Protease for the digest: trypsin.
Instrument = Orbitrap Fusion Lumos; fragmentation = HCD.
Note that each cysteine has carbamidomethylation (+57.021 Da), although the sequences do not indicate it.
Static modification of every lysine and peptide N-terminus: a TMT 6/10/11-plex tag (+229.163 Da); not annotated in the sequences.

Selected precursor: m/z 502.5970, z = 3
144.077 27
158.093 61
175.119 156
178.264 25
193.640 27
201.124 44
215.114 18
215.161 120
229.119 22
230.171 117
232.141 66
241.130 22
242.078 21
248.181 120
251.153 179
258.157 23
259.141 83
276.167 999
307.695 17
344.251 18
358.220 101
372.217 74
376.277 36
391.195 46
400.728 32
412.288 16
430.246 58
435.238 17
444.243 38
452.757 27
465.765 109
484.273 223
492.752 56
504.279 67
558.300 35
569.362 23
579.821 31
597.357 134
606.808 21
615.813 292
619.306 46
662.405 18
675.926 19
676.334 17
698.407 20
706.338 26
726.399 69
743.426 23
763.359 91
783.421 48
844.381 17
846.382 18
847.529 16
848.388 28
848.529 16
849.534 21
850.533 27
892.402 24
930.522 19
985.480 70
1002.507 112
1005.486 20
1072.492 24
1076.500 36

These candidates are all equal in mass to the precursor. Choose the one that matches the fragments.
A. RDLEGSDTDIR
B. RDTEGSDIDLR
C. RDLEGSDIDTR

C, sequence RDLEGSDIDTR. Matched fragment ions of the b and y series: 15 for A, 4 for B and 19 for C.

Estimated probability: 99%
Annotation:
m/z 158.093: y1-NH3
m/z 175.119: y1
m/z 193.640: b1(2+)
m/z 201.124: internal DL-CO
m/z 229.119: internal DL
m/z 230.171: tag ion
m/z 251.153: b2(2+)
m/z 258.157: y2-H2O
m/z 259.141: y2-NH3
m/z 276.167: y2
m/z 307.695: b3(2+)
m/z 372.217: b4(2+)
m/z 391.195: y3
m/z 400.728: b5(2+)
m/z 435.238: b6-H2O(2+)
m/z 444.243: b6(2+)
m/z 484.273: b2-NH3
m/z 492.752: b7-H2O(2+)
m/z 504.279: y4
m/z 558.300: b8(2+)
m/z 597.357: b3-NH3
m/z 606.808: b9-H2O(2+)
m/z 615.813: b9(2+)
m/z 619.306: y5
m/z 706.338: y6
m/z 726.399: b4-NH3
m/z 743.426: b4
m/z 763.359: y7
m/z 783.421: b5-NH3
m/z 892.402: y8
m/z 985.480: b7-NH3
m/z 1002.507: b7
m/z 1005.486: y9